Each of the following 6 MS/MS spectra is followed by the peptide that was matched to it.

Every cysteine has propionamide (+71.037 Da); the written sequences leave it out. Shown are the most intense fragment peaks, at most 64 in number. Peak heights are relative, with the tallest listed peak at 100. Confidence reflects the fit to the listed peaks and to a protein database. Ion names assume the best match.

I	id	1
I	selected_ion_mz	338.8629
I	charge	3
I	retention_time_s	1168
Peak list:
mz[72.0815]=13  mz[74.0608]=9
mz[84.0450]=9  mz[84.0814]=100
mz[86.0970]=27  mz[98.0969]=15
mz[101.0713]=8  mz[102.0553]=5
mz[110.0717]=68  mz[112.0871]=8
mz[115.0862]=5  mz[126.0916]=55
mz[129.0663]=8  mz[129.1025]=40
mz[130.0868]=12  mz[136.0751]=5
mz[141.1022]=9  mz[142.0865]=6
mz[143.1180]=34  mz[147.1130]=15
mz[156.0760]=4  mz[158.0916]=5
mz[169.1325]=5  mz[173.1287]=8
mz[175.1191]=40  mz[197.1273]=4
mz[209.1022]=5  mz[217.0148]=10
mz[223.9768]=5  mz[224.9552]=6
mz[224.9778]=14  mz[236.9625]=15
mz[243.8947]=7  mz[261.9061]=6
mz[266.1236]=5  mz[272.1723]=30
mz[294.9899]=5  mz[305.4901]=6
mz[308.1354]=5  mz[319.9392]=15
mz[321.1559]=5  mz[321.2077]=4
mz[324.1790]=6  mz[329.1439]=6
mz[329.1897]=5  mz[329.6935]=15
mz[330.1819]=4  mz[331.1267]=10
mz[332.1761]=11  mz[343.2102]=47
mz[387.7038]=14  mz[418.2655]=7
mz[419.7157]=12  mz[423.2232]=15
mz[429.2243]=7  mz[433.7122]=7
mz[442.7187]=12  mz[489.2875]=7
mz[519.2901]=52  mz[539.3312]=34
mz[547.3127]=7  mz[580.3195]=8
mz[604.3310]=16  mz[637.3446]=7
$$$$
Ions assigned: y1 at 175.12, y2 at 272.17, b3 at 343.21, y1-NH3 at 158.09, imm. V at 72.08, imm. E-H2O at 84.05, imm. L/I at 86.10, imm. E at 102.06, imm. R-NH3 at 112.09
Suggested sequence: RVSELSAPR
Certainty: 90%

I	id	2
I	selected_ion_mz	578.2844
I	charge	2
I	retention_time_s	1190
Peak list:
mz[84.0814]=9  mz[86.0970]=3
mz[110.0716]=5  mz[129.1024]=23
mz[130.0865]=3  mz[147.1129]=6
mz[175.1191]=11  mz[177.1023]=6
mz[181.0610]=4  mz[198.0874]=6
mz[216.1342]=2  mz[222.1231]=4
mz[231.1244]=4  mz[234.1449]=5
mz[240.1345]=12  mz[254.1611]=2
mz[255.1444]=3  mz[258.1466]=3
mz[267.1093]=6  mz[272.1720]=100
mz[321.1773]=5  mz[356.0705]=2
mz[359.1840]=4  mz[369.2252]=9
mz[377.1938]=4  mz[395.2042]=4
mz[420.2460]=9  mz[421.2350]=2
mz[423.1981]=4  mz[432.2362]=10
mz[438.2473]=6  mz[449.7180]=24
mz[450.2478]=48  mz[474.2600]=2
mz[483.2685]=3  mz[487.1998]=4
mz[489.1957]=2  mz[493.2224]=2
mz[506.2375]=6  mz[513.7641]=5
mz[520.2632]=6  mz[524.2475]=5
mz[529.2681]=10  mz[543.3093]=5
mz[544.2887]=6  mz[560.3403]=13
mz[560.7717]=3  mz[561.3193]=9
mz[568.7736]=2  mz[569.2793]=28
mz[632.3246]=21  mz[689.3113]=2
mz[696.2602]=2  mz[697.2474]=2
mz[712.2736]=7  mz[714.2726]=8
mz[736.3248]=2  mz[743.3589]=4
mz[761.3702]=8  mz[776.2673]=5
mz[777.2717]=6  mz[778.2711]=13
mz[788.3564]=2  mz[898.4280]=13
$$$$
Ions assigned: y1 at 147.11, y2 at 234.14, y3 at 321.18, y4 at 420.25, y6 at 632.32, y7 at 761.37, y8 at 898.43, y8(2+) at 449.72, y9(2+) at 513.76, b2 at 258.15, b3 at 395.20, b4 at 524.25, b6 at 736.32, y1-H2O at 129.10, y1-NH3 at 130.09, y2-H2O at 216.13, y7-H2O at 743.36, b2-H2O at 240.13, b3-H2O at 377.19, b4-H2O at 506.24, precursor-H2O(2+) at 569.28, imm. K-NH3 at 84.08, imm. H at 110.07
Suggested sequence: EKHEPDVSSK
Certainty: 99%

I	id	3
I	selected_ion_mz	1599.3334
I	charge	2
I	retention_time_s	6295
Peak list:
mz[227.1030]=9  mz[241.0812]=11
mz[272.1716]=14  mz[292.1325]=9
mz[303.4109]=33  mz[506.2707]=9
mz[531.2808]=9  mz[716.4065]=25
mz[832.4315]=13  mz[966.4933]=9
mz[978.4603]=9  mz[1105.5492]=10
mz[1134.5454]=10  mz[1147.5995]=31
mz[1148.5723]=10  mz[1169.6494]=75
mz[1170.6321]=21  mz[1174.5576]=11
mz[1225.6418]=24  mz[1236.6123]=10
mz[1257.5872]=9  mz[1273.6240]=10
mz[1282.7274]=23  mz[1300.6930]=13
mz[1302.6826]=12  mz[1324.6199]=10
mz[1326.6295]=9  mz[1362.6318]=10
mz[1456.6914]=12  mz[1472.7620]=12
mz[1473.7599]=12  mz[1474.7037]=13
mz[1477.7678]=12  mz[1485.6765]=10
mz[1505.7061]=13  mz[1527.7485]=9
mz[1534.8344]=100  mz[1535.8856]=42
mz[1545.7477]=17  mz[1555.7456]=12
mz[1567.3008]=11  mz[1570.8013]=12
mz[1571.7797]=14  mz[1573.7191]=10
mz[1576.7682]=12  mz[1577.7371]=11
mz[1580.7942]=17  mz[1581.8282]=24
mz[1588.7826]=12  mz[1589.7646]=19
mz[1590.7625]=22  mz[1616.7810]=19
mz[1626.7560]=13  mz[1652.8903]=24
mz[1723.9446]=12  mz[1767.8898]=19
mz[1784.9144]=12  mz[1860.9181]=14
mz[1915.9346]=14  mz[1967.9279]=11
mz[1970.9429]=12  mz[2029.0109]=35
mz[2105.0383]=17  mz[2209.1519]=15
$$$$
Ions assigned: y4 at 506.27, y6 at 716.41, y10 at 1169.65, y11 at 1282.73, y15 at 1723.94, y20 at 2209.15, b14 at 1474.70, b15 at 1545.75, b16 at 1616.78, b18 at 1915.93, b19 at 2029.01, b14-H2O at 1456.69, b15-H2O at 1527.75
Suggested sequence: VAQLYADLDGGFSHAAWLLPGWLPLPSFR
Certainty: 90%

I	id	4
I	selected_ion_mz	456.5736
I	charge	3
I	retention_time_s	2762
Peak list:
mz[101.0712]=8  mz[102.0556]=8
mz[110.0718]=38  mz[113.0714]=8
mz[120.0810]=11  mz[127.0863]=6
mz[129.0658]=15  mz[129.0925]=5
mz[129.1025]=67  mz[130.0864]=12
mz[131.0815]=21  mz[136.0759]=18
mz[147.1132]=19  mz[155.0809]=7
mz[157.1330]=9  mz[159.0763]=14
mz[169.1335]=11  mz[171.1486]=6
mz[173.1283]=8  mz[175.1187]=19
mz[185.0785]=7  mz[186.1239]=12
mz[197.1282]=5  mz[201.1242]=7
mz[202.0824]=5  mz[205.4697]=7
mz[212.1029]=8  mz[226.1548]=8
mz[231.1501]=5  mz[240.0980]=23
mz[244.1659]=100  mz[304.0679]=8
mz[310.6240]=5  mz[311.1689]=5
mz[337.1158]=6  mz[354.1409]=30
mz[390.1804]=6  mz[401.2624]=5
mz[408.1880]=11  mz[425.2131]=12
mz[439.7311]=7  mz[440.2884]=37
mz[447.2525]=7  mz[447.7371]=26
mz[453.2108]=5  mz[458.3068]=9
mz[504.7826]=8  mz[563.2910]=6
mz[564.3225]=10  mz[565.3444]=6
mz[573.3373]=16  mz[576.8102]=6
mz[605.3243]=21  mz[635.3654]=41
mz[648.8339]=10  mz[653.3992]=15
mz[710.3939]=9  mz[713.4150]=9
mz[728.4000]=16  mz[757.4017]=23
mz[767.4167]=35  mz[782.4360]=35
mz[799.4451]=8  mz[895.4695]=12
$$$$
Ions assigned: y1 at 175.12, y4 at 458.31, y5 at 573.34, y6 at 710.39, y7 at 767.42, y8 at 895.47, y9(2+) at 504.78, y11(2+) at 576.81, y12(2+) at 605.32, y13(2+) at 648.83, b2 at 159.08, y8-NH3(2+) at 439.73, a2 at 131.08, internal-SGG at 202.08, imm. Q at 101.07, imm. H at 110.07
Suggested sequence: ASGGSLQGHDAVLR
Certainty: 99%

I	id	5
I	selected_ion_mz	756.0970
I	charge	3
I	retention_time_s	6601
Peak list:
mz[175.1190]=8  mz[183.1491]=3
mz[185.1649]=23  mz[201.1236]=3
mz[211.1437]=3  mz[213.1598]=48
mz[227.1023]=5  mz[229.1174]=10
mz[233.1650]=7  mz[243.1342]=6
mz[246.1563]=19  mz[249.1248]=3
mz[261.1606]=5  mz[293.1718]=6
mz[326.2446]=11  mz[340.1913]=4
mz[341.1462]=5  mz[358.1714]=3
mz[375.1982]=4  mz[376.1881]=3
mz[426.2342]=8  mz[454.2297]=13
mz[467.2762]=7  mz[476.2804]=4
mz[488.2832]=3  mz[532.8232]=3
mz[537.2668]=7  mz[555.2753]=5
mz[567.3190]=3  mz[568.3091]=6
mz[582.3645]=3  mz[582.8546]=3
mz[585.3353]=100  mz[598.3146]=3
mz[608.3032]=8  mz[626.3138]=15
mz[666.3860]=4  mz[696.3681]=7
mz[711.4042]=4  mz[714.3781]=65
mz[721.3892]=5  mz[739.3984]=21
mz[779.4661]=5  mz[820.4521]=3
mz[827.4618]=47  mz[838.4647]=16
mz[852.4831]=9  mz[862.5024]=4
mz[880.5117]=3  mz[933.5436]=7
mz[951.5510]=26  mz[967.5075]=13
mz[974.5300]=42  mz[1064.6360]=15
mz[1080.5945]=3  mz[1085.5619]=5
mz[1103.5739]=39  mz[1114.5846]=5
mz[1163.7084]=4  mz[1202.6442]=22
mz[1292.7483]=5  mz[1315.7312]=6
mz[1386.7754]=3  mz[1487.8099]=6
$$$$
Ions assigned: y1 at 175.12, y2 at 246.16, y3 at 375.20, y4 at 488.28, y5 at 585.34, y5(2+) at 293.17, y6 at 714.38, y7 at 827.46, y8 at 974.53, y9 at 1103.57, y10 at 1202.64, y11 at 1315.73, y12 at 1386.78, y13 at 1487.81, b2 at 213.16, b3 at 326.24, b7 at 666.39, b8 at 779.47, b9 at 880.51, b10 at 951.55, b11 at 1064.64, b12 at 1163.71, b13 at 1292.75, y3-NH3 at 358.17, y5-NH3 at 568.31, y6-H2O at 696.37, y9-H2O at 1085.56, y15-H2O(2+) at 820.45, b9-H2O at 862.50, b10-H2O at 933.54, a2 at 185.16, internal-LP-CO at 183.15, internal-VE-CO at 201.12, internal-LP at 211.14, internal-PE at 227.10, internal-VE at 229.12, internal-FL-CO at 233.17, internal-LE at 243.13, internal-FL at 261.16, internal-PEGG at 341.15, internal-VEF at 376.19, internal-PEGGI at 454.23, internal-PEGGIT at 555.28
Suggested sequence: VLLPEGGITAIVEFLEPLEAR
Certainty: 99%

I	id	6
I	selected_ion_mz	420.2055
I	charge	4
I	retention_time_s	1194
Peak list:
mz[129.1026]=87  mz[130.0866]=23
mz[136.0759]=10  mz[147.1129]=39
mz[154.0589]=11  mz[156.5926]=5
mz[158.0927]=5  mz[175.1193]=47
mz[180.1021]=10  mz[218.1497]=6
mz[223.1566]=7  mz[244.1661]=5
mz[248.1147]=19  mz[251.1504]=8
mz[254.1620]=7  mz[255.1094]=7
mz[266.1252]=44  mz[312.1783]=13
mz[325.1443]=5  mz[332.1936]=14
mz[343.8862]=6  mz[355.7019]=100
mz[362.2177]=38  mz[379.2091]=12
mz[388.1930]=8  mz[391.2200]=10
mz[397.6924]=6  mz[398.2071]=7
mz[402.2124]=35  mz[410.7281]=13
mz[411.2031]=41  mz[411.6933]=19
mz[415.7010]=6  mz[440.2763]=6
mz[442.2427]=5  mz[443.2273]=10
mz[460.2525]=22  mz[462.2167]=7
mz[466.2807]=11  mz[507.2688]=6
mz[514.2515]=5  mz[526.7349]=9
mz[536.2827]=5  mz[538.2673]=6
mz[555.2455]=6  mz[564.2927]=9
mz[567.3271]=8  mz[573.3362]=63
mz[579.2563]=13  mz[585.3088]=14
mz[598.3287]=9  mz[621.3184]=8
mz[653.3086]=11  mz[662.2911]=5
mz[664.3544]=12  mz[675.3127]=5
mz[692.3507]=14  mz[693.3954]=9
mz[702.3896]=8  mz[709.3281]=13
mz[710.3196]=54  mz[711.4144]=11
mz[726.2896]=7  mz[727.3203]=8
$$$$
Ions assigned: y1 at 175.12, y2 at 312.18, y2(2+) at 156.59, y3 at 440.28, y12(3+) at 514.25, b2 at 251.15, b6(2+) at 397.69, b7(2+) at 462.22, b8(2+) at 526.73, b9(2+) at 555.25, y1-NH3 at 158.09, b11-NH3(2+) at 675.31, a2 at 223.16, precursor-H2O(4+) at 415.70
Suggested sequence: HLREEEEEGEKHR
Certainty: 90%

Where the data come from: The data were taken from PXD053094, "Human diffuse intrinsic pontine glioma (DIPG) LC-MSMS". Organism(s): Homo sapiens. Sample conditions: material: anti-Flag immunoprecipitate from whole-cell lysate; extract: Flag affinity pull-down, SDS-PAGE gel bands. Protease for the digest: trypsin. Fragmentation was carried out by HCD, with Q Exactive HF as the instrument.